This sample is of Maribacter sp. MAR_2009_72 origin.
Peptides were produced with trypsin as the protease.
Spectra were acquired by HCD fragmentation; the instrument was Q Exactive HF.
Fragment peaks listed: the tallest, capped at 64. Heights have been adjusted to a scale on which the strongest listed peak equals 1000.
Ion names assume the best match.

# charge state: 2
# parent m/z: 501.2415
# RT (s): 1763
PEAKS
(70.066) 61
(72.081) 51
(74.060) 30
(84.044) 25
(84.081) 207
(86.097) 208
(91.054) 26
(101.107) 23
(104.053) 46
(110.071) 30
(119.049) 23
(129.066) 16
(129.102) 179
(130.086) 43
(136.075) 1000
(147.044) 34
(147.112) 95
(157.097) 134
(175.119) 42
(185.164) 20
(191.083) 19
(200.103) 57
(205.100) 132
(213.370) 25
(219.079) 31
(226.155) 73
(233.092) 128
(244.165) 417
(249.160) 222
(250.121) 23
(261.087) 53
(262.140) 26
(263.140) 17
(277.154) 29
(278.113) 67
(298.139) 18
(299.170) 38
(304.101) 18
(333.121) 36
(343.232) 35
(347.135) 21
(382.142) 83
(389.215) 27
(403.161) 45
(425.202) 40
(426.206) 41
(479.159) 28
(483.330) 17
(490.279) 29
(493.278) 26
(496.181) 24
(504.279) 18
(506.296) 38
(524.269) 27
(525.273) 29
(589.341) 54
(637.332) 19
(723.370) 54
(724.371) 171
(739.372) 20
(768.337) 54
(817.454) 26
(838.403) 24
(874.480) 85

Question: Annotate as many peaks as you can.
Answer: 147.112 is y1; 244.165 is y2; 343.232 is y3; 506.296 is y4; 637.332 is y5; 724.371 is y6; 838.403 is y7; 278.113 is b2; 496.181 is b4; 129.102 is y1-18; 130.086 is y1-17; 226.155 is y2-18; 261.087 is b2-17; 347.135 is b3-18; 479.159 is b4-17; 250.121 is a2; 191.083 is internal SM-28; 219.079 is internal SM; 263.140 is internal YV; 333.121 is internal NSM; 382.142 is internal SMY; 70.066 is immonium P; 72.081 is immonium V; 84.081 is immonium K-17; 101.107 is immonium K; 104.053 is immonium M; 136.075 is immonium Y

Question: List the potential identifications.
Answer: YNSMYVPK [99%]